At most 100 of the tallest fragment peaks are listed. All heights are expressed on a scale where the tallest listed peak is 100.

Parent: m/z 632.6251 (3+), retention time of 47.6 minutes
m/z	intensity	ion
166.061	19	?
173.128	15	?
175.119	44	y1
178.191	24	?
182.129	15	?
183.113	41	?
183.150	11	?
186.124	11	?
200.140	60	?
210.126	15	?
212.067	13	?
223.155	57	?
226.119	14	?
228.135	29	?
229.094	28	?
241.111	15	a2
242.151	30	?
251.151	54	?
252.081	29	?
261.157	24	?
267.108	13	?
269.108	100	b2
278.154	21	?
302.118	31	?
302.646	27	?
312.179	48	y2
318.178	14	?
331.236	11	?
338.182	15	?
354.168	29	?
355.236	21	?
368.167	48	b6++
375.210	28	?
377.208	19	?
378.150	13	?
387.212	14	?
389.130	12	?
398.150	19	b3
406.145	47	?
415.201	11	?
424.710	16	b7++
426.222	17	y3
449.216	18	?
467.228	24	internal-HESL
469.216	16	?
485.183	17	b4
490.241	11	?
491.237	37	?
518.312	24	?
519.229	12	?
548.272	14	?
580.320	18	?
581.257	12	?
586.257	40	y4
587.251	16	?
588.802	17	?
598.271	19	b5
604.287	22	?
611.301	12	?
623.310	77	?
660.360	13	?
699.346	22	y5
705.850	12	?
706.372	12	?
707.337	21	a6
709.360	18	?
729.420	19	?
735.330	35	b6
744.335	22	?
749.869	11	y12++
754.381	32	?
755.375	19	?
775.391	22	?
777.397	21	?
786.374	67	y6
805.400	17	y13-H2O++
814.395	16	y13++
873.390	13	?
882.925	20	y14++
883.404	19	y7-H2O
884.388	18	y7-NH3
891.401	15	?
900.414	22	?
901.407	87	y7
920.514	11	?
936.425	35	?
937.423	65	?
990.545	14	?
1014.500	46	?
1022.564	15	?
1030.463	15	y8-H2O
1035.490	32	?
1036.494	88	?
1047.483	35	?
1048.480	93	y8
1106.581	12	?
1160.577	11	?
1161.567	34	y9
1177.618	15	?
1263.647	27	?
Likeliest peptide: MHESLHLFN[+0.9840]SIC[+57.0215]NHR [0.98]
Mods: deamidation on N9 and carbamidomethylation on C12 | Backbone bonds with an ion: 14 of 14 | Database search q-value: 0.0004 | Protein match: Guanine nucleotide-binding protein G(t) subunit alpha-1 (GNAT1, P11488) | Location: 239-253 | Precursor neutral mass: 1894.853 Da | Stretches of unproven order: none

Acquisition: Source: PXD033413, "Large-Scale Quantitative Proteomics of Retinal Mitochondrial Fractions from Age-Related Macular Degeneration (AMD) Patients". Derived from Homo sapiens. Sample details: material: retinal pigment epithelium, organelle-enriched fraction; clinical group: early AMD (Minnesota Grading System stage 2). Digestion: trypsin. The instrument in this experiment was Orbitrap Fusion Lumos.